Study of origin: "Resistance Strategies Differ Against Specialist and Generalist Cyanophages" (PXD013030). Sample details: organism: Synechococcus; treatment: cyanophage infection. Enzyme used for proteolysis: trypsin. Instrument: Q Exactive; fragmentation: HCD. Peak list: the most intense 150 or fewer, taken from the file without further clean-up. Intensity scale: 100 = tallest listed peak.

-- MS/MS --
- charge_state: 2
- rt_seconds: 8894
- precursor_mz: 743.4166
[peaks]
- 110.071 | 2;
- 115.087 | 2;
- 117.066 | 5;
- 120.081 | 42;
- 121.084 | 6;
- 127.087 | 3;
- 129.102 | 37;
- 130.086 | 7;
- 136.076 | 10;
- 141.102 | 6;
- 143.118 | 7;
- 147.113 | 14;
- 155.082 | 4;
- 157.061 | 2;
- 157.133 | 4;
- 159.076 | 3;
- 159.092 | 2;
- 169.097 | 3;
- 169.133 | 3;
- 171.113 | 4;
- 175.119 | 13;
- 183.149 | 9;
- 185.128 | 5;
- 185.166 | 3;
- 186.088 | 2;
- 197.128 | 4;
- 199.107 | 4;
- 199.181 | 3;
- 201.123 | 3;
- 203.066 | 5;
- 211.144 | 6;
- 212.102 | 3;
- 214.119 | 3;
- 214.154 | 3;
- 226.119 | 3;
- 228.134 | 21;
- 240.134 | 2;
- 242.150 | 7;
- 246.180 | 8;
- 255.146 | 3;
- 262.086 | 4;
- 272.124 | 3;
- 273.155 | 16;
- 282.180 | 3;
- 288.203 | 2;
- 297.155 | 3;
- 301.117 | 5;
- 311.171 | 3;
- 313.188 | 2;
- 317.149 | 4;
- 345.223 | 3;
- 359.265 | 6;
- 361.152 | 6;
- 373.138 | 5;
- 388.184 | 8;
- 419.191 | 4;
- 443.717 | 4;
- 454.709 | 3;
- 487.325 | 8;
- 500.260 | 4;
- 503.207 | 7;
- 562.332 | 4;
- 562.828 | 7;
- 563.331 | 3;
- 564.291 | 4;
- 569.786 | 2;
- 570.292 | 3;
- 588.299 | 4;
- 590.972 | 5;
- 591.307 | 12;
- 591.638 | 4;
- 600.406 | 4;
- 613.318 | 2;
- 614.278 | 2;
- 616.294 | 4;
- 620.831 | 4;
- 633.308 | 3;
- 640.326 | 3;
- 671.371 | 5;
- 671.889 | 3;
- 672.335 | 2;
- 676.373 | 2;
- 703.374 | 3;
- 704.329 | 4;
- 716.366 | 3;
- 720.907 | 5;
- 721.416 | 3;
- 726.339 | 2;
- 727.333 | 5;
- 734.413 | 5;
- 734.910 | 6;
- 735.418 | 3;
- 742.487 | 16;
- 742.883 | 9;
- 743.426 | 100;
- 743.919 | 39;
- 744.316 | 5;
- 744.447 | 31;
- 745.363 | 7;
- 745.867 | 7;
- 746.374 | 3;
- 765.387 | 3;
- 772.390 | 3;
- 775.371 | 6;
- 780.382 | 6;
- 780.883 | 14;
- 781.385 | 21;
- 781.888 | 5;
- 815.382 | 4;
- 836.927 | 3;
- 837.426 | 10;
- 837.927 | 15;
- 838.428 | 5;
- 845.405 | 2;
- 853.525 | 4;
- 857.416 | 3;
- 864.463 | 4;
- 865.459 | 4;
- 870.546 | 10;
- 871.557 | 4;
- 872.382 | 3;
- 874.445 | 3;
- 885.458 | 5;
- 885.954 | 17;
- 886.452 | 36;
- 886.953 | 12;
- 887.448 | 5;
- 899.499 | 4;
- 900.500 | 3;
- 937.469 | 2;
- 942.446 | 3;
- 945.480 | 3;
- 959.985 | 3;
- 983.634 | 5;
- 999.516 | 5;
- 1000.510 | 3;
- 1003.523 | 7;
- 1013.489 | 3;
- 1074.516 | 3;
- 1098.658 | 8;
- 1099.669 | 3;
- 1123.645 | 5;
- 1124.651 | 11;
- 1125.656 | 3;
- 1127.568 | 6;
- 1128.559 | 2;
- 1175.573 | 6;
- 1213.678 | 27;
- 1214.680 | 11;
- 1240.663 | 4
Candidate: SK(+57.02)DDLQAAIQLVK
How sure: 45%
Lower-ranked matches: (+57.02)-SKDDLQAAIQLVK (25%); other (30%)
Observed mass: 1484.819 Da
Annotation (top candidate): 129.102 (y(1)-H2O), 1213.678 (y(11)), 273.155 (b(2)), 147.113 (y(1)), 1214.680 (y(11) iso1), 870.546 (y(8)), 246.180 (y(2)), 1098.658 (y(10)), 487.325 (y(4)), 388.184 (b(3)), 503.207 (b(4)), 130.086 (y(1)-NH3), 359.265 (y(3)), 734.910 (precursor-NH3++), 1127.568 (b(10)), 727.333 (b(6)-NH3), 999.516 (b(9)), 734.413 (precursor-H2O++), 983.634 (y(9)), 600.406 (y(5)), 871.557 (y(8) iso1), 620.831 (b(11)++), 564.291 (b(10)++), 443.717 (b(8)++), 588.299 (a(5)), 815.382 (b(7)), 616.294 (b(5)), 853.525 (y(8)-NH3), 1240.663 (b(11)), 500.260 (b(9)++), 255.146 (b(2)-H2O), 1099.669 (y(10) iso1), 735.418 (precursor-NH3++ iso1), 313.188 (int(LQA)), 726.339 (b(6)-H2O)